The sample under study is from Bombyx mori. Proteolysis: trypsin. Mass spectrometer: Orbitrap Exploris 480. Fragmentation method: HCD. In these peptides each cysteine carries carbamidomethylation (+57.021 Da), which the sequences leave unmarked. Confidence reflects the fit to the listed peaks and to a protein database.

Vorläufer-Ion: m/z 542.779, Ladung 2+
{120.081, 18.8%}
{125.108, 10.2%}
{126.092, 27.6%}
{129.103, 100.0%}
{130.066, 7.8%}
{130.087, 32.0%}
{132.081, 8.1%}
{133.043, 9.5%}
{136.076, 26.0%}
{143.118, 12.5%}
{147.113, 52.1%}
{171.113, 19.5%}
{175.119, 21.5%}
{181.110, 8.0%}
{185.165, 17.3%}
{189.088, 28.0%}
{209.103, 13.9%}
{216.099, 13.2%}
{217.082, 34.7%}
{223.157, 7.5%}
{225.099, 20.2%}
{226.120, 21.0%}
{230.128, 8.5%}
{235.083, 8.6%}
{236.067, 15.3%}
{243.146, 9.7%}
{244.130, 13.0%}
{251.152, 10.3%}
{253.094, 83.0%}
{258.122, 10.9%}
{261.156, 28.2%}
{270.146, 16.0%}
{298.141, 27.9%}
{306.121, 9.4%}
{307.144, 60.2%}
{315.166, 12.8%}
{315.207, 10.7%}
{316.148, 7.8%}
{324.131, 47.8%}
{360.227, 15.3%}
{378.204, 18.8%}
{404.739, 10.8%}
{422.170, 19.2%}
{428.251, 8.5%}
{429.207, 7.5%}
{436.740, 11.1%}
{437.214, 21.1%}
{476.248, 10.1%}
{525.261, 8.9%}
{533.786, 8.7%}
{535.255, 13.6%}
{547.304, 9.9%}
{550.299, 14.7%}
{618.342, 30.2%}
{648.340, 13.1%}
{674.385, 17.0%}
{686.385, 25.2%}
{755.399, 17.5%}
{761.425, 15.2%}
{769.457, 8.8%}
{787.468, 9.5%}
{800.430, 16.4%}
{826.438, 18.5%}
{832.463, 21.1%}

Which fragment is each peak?
y1 +K 147.11, y2 +C 307.14, y3 +D 422.17, y4 +I 535.26, y5 +L 648.34, y6 +L 761.43, y7 +A 832.46, b2 +DH 253.09, b3 +A 324.13, b4 +L 437.21, b5 +L 550.30, y1-18 129.10, y1-17 130.09, b2-18 235.08, b3-18 306.12, a2 225.10, imm C(cam) 133.04

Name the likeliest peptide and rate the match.
DHALLIDCK
Conf.: near certain, 99%
Also possible: none found

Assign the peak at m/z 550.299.
At m/z 550.299 the ion is b5, which denotes the first 5 residues (DHALL), charge 1+.

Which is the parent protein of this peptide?
Galactokinase (A0A8R2C679), residues 197 to 205; the same sequence is also encoded elsewhere (other genes: 1).

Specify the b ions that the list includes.
b2, b3, b4 and b5.

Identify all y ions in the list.
y1, y2, y3, y4, y5, y6 and y7.